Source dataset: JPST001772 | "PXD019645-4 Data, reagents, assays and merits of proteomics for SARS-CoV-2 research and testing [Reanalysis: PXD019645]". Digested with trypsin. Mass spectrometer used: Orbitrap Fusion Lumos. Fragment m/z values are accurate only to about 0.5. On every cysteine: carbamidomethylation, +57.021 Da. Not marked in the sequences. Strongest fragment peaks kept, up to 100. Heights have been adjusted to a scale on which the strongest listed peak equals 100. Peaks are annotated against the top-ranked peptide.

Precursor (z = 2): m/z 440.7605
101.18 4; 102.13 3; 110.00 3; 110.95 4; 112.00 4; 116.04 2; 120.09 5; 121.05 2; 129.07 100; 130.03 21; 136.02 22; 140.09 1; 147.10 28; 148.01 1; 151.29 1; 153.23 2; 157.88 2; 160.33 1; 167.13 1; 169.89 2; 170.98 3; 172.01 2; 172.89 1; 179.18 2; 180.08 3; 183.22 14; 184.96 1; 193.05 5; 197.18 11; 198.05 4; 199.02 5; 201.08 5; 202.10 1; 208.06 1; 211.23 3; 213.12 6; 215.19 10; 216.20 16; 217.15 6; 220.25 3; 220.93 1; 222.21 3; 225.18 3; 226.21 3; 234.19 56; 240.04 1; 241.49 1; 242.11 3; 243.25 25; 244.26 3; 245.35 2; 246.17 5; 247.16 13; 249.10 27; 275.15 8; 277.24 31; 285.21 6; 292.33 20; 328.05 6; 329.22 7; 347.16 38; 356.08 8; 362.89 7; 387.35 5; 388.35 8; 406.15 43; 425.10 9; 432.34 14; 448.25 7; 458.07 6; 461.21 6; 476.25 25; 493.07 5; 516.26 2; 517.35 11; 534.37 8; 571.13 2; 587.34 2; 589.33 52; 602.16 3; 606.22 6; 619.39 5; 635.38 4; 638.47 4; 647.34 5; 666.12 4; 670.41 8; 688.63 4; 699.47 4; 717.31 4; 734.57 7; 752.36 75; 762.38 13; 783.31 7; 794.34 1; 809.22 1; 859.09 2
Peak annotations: 147.10 -> y1+; 234.19 -> y2+; 347.16 -> y3+; 476.25 -> y4+; 589.33 -> y5+; 752.36 -> y6+; 292.33 -> b2+; 534.37 -> b4+; 647.34 -> b5+; 129.07 -> y1-H2O+; 216.20 -> y2-H2O+; 329.22 -> y3-H2O+; 275.15 -> b2-NH3+; 387.35 -> b3-H2O+; 388.35 -> b3-NH3+; 516.26 -> b4-H2O+; 517.35 -> b4-NH3+; 717.31 -> b6-NH3+; 101.18 -> a1+; 136.02 -> imm. Y
Peptide call: KYLELSK
Assignment confidence: 0.90
Runners-up: YKLELSK [0.05]
Mods: none
Chemical formula: C41H69N9O12
Theoretical neutral mass: 879.5066 Da
Precursor mass error: -0.1 ppm
Bond coverage: 6 of 6
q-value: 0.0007
Precursor neutral mass: 879.506 Da